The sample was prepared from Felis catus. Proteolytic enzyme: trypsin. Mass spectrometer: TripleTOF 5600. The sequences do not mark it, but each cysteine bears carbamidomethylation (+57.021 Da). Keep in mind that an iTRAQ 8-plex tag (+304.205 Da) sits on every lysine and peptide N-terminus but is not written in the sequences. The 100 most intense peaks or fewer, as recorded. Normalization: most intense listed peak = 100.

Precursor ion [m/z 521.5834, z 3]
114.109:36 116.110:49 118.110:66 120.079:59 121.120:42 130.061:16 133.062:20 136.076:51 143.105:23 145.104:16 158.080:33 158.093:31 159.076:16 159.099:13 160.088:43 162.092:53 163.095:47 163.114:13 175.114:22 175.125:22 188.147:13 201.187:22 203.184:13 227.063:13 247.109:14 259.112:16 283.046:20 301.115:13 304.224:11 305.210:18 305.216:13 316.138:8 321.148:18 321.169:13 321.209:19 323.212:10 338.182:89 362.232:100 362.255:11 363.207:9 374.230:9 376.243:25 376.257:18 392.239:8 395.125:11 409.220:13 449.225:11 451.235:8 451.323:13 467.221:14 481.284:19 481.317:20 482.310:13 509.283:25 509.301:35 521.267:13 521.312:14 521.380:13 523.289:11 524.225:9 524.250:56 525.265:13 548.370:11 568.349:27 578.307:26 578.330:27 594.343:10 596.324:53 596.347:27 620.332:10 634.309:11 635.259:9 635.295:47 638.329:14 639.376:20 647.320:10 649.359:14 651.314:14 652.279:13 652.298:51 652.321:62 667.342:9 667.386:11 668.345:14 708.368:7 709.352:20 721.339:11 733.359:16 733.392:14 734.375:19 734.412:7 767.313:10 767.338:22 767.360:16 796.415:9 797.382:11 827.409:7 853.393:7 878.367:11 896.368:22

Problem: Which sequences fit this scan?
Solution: GFSAEDQGEYR, 99%

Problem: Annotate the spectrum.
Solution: tag reporter = 114.109; tag reporter = 116.110; tag reporter = 118.110; tag reporter = 121.120; imm Y = 136.076; y1-NH3+ = 158.093; intact tag = 305.210; y2-NH3+ = 321.148; y2+ = 338.182; b1+ = 362.232; y3+ = 467.221; a2+ = 481.317; b2+ = 509.301; y4+ = 524.250; a3+ = 568.349; b3-H2O+ = 578.330; b3+ = 596.324; b4-H2O+ = 649.359; y5+ = 652.298; y6+ = 767.338; b5+ = 796.415; y7-H2O+ = 878.367; y7+ = 896.368

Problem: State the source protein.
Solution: Non-specific serine/threonine protein kinase (TMEM132A, A0ABI7ZWD4), residues 5244 to 5254.

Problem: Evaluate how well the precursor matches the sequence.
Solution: With a calculated m/z of 521.5845, the error comes to -2.0 ppm.